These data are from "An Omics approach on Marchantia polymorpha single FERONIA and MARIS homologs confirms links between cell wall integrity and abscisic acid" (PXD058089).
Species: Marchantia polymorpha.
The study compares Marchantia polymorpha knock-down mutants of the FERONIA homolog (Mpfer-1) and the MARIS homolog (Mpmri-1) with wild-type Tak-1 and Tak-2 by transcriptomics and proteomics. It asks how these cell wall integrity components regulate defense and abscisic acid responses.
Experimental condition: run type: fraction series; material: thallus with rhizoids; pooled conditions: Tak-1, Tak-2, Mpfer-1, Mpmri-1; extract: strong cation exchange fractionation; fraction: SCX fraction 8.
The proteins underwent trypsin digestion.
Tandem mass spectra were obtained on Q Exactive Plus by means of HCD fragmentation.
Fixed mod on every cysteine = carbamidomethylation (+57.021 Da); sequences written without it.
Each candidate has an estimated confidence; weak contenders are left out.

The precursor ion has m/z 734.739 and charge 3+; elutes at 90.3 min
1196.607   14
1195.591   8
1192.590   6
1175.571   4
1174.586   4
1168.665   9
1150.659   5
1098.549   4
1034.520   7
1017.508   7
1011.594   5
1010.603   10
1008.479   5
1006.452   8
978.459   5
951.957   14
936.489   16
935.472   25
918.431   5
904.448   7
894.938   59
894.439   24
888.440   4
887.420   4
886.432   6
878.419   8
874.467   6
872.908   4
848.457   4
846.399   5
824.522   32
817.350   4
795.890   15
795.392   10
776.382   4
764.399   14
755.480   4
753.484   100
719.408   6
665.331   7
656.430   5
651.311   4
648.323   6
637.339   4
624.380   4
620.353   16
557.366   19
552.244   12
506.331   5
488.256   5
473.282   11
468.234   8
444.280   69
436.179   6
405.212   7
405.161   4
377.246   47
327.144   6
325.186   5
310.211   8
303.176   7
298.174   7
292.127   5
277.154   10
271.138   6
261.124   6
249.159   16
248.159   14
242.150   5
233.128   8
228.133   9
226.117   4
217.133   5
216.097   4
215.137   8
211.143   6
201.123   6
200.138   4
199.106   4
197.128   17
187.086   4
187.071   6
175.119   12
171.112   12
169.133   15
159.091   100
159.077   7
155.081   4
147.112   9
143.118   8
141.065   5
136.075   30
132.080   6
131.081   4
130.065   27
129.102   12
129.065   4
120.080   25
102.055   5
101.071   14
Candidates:
  IYQM[Oxidation]LVNGVGTWAPVLPVTK (almost certain, 99%)
Mods: oxidation on M4 | Chemical formula: C103H164N24O27S | Calculated monoisotopic mass: 2201.1918 Da | Intensity explained: 56% | Backbone bonds with an ion: 14 of 19 | Species: Marchantia polymorpha | Order not fixed by the main ion series: I1-Y2, N7-V9, G10-T11, P17-V18
Ion assignments: imm(Q) (101.071), y1-H2O+ (129.102), internal GT-CO (131.081), imm(Y) (136.075), internal GT-H2O (141.065), y1+ (147.112), internal GT (159.077), imm(W) (159.091), internal PV-CO (169.133), internal PV (197.128), internal VT (201.123), internal LP (211.143), y2+ (248.159), a2+ (249.159), internal M[Oxidation]L (261.124), internal VNG (271.138), b2+ (277.154), internal YQ (292.127), internal PVT (298.174), internal PVL (310.211), y7++ (377.246), b3+ (405.212), y4+ (444.280), internal QM[Oxidation]LV (488.256), internal PVLPV (506.331), b4+ (552.244), y5+ (557.366), a5+ (637.339), y6+ (656.430), b5+ (665.331), y7+ (753.484), b6+ (764.399), y8+ (824.522), b8-NH3+ (918.431), y9+ (1010.603), b9-NH3+ (1017.508), y11-H2O+ (1150.659), y11+ (1168.665), b11-H2O+ (1174.586), b11-NH3+ (1175.571), b11+ (1192.590)